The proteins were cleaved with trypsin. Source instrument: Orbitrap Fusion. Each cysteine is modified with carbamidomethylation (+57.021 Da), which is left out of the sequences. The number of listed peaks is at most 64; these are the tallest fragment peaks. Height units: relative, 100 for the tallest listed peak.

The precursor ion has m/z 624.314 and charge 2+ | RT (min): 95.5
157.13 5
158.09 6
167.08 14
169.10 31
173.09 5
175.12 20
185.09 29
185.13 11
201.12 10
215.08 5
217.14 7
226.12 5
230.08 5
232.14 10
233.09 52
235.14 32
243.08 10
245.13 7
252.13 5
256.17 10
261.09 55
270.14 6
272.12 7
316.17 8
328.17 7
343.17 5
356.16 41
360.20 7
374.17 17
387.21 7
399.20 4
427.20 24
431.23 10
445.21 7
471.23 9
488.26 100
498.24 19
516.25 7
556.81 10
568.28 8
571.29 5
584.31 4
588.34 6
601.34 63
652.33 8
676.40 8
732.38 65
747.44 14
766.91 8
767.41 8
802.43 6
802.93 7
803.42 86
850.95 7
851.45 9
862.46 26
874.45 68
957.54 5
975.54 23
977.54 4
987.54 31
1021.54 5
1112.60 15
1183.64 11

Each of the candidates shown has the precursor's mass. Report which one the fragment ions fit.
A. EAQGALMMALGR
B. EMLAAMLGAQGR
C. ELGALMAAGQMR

B, peptide EMLAAMLGAQGR.

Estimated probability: 99%
Fragment matches: 157.13 int. LA-CO, 158.09 y1-NH3, 175.12 y1, 185.13 int. LA, 217.14 int. ML-CO, 232.14 y2, 233.09 a2, 243.08 b2-H2O, 245.13 int. ML, 256.17 int. LAA, 261.09 b2, 316.17 int. MLA, 343.17 y3-NH3, 356.16 b3-H2O, 360.20 y3, 374.17 b3, 387.21 int. MLAA, 427.20 b4-H2O, 431.23 y4, 445.21 b4, 471.23 y5-NH3, 488.26 y5, 498.24 b5-H2O, 516.25 b5, 584.31 y6-NH3, 601.34 y6, 732.38 y7, 803.42 y8, 874.45 y9, 987.54 y10